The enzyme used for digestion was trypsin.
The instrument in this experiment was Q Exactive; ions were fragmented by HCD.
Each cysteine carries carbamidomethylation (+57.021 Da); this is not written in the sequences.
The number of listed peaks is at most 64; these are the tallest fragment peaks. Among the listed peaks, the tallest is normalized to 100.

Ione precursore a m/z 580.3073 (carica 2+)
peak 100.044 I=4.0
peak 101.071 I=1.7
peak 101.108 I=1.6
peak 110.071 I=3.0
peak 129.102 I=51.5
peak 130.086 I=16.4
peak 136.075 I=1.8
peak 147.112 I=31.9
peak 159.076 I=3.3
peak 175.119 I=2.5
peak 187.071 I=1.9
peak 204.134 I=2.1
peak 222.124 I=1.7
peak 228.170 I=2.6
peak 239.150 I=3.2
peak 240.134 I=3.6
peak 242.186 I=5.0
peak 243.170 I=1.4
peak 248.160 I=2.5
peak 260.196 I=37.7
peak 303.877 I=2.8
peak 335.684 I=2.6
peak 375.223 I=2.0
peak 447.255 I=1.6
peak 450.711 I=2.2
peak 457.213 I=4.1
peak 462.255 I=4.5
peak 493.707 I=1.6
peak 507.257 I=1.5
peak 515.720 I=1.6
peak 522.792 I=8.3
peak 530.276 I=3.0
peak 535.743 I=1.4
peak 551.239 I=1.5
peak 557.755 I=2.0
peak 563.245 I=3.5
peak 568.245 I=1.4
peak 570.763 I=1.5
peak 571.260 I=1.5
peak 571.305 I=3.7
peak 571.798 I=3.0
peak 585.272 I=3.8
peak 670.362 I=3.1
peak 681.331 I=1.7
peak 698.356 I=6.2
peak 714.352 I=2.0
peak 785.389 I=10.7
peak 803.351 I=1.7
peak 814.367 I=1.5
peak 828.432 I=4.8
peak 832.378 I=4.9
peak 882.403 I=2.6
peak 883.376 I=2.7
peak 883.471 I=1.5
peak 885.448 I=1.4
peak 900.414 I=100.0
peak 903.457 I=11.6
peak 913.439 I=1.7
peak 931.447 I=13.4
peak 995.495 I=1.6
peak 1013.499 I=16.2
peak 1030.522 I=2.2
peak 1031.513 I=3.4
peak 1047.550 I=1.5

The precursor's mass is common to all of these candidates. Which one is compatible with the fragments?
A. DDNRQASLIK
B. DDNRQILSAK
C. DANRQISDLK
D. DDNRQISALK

C, DANRQISDLK.

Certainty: 0.99
Peak identities: 101.071 = immonium Q | 101.108 = immonium K | 129.102 = y1-H2O | 130.086 = y1-NH3 | 147.112 = y1 | 159.076 = a2 | 187.071 = b2 | 242.186 = y2-H2O | 243.170 = y2-NH3 | 260.196 = y2 | 375.223 = y3 | 450.711 = b8++ | 457.213 = b4 | 462.255 = y4 | 507.257 = b9++ | 522.792 = y9++ | 568.245 = b5-NH3 | 571.305 = prec-H2O++ | 571.798 = prec-NH3++ | 585.272 = b5 | 670.362 = a6 | 681.331 = b6-NH3 | 698.356 = b6 | 785.389 = b7 | 882.403 = b8-H2O | 900.414 = b8 | 995.495 = b9-H2O | 1013.499 = b9